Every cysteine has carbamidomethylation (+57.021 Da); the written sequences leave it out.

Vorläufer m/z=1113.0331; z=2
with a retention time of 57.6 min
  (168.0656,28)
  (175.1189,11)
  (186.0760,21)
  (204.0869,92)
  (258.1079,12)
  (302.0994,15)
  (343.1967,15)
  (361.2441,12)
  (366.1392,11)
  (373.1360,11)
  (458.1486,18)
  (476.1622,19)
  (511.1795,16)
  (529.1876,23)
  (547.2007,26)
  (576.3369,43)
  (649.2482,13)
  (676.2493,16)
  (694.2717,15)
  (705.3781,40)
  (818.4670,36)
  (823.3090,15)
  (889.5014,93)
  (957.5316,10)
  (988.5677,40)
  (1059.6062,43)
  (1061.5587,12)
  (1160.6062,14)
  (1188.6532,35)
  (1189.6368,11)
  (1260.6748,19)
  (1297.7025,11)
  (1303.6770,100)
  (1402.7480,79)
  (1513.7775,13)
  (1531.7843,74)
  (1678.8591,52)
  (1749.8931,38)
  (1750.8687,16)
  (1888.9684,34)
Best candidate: SSDGEAFEVDEAVALESQTIK (confidence 90%)
PTMs: none; Precursor mass error: +6.0 ppm; Intensity explained: 72%; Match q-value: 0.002; Stretches of unproven order: S1-E5, S17-Q18, T19-K21
Assignments: 361.24 -> y(3), 576.34 -> y(5), 705.38 -> y(6), 818.47 -> y(7), 889.50 -> y(8), 988.57 -> y(9), 1059.61 -> y(10), 1188.65 -> y(11), 1303.68 -> y(12), 1402.75 -> y(13), 1531.78 -> y(14), 1678.86 -> y(15), 1749.89 -> y(16), 476.16 -> b(5), 547.20 -> b(6), 694.27 -> b(7), 823.31 -> b(8), 1513.78 -> y(14)-18, 458.15 -> b(5)-18, 529.19 -> b(6)-18, 258.11 -> internal GEA, 302.10 -> internal DGE, 343.20 -> internal QTI, 373.14 -> internal DGEA

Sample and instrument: Cleavage enzyme: trypsin. Run on Q Exactive HF.